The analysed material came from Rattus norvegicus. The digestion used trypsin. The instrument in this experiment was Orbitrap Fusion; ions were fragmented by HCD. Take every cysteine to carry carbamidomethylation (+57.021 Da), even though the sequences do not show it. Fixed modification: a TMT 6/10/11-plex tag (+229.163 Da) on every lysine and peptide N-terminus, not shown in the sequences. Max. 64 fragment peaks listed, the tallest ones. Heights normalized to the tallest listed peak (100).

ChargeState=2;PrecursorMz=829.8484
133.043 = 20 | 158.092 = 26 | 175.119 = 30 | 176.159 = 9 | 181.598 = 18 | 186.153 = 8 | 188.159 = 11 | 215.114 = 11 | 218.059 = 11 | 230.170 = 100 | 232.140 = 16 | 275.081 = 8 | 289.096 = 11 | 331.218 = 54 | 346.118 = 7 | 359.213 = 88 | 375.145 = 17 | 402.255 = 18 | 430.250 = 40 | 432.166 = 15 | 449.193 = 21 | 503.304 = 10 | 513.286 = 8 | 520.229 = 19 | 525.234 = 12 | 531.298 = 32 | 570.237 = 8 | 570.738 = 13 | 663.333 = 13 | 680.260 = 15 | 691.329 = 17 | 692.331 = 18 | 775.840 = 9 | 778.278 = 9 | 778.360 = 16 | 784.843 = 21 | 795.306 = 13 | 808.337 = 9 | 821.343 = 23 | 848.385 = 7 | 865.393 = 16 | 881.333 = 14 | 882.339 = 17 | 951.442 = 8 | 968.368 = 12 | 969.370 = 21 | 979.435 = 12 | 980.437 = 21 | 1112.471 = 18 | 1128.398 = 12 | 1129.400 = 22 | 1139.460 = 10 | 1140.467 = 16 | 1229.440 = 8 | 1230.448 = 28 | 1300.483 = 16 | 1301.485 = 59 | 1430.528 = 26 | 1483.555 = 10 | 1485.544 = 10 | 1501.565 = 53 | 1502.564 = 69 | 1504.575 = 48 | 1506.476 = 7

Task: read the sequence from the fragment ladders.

Precursor m/z 829.8484, charge 2+, neutral mass 1657.682 Da.

y series (read from the C-terminus; start 19.018, water plus a proton):
y1 175.119: +156.101 = R
y2 232.140: +57.021 = G
y4 449.193: +217.053 = maybe C(+57.02) + G; order not shown
y5 520.229: +71.036 = A
y6 680.260: +160.031 = C(+57.02)
y8 881.333: +201.073 = maybe N + S; order not shown
y9 968.368: +87.035 = S
y10 1128.398: +160.030 = C(+57.02)
y11 1229.440: +101.042 = T
y12 1300.483: +71.043 = A
Step from the final y ion to the whole peptide (MH+): 358.21 = E with the terminal +229.16

b ladder from the N-terminus, baseline proton = 1.007:
b1 359.213: +358.206 = E with the terminal +229.16
b2 430.250: +71.037 = A
b3 531.298: +101.048 = T
b4 691.329: +160.031 = C(+57.02)
b5 778.360: +87.031 = S
b6 865.393: +87.033 = S
b7 979.435: +114.042 = N
b8 1139.460: +160.025 = C(+57.02)

Putting the steps together: EATCSSNCA{217.053}GR. This is not a full sequence.

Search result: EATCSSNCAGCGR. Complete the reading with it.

GC(+57.02) accounts for the 217.053 gap (calc. 217.052).
Peptide mass: 1657.681 Da (calculated).

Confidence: 0.99
Peak labels: 175.12 -> y1 +R, 232.14 -> y2 +G, 449.19 -> y4 +GC, 520.23 -> y5 +A, 680.26 -> y6 +C, 881.33 -> y8 +SN, 968.37 -> y9 +S, 1128.40 -> y10 +C, 1229.44 -> y11 +T, 1300.48 -> y12 +A, 359.21 -> b1 +E, 430.25 -> b2 +A, 531.30 -> b3 +T, 691.33 -> b4 +C, 778.36 -> b5 +S, 865.39 -> b6 +S, 979.44 -> b7 +N, 1139.46 -> b8 +C, 158.09 -> y1-NH3, 215.11 -> y2-NH3, 375.15 -> y3-NH3, 432.17 -> y4-NH3, 513.29 -> b3-H2O, 331.22 -> a1, 402.26 -> a2, 503.30 -> a3, 663.33 -> a4, 951.44 -> a7, 218.06 -> int(GC), 275.08 -> int(NC), 289.10 -> int(CAG), 346.12 -> int(NCA), 133.04 -> imm. C(cam), 230.17 -> intact tag